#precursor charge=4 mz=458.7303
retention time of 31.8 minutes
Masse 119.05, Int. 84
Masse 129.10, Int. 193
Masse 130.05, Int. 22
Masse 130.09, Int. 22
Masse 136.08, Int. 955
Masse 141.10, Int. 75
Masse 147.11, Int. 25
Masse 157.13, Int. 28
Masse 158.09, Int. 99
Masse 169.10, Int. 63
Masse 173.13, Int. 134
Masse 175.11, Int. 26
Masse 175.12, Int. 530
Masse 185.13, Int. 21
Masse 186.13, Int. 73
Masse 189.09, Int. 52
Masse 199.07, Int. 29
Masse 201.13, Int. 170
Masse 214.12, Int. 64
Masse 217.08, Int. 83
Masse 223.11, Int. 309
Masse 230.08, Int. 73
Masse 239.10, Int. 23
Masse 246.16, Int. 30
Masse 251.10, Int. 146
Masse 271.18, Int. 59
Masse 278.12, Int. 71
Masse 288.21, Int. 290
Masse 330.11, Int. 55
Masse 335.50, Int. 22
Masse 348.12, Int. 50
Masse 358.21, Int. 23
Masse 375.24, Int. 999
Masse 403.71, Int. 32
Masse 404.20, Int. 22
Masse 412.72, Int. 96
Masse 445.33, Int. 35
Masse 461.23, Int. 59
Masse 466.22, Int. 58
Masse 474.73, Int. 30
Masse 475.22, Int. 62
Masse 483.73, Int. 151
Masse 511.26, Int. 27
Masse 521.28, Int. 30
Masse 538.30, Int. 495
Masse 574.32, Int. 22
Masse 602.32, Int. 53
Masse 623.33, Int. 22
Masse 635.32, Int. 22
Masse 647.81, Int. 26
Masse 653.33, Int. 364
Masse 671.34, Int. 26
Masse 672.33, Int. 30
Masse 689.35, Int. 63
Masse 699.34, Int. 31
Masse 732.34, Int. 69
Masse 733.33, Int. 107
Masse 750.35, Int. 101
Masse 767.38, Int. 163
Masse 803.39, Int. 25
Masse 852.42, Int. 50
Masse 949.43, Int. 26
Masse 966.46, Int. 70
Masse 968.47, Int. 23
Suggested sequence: KKSEESYNVNDYSLR [0.99]
Formula: C78H122N22O29; Error: +9.4 ppm; Explained intensity: 84%; Cleavages seen: 11 of 14; Protein match: Rho guanine nucleotide exchange factor 26 (ARHGEF26, Q96DR7); Neutral mass: 1830.892 Da; Order not shown by the fragments: S3-E5
Peak labels: 129.10: b2++ | 136.08: Y immonium | 158.09: y1-NH3 | 173.13: SL-CO internal | 175.12: y1 | 186.13: NV-CO internal | 189.09: SE-CO internal | 199.07: SE-H2O internal | 201.13: SL internal | 214.12: NV internal | 217.08: SE internal | 223.11: SY-CO internal | 230.08: ND internal | 251.10: SY internal | 271.18: y2-NH3 | 278.12: YN internal | 288.21: y2 | 358.21: y3-NH3 | 375.24: y3 | 474.73: b8-H2O++ | 475.22: b8-NH3++ | 483.73: b8++ | 521.28: y4-NH3 | 538.30: y4 | 574.32: a5 | 602.32: b5 | 635.32: y5-H2O | 647.81: b11++ | 653.33: y5 | 671.34: b6-H2O | 689.35: b6 | 750.35: y6-NH3 | 767.38: y6 | 852.42: b7 | 949.43: b8-NH3 | 966.46: b8

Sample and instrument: Derived from Homo sapiens. Protein cleavage by trypsin. Fragmentation mode: HCD.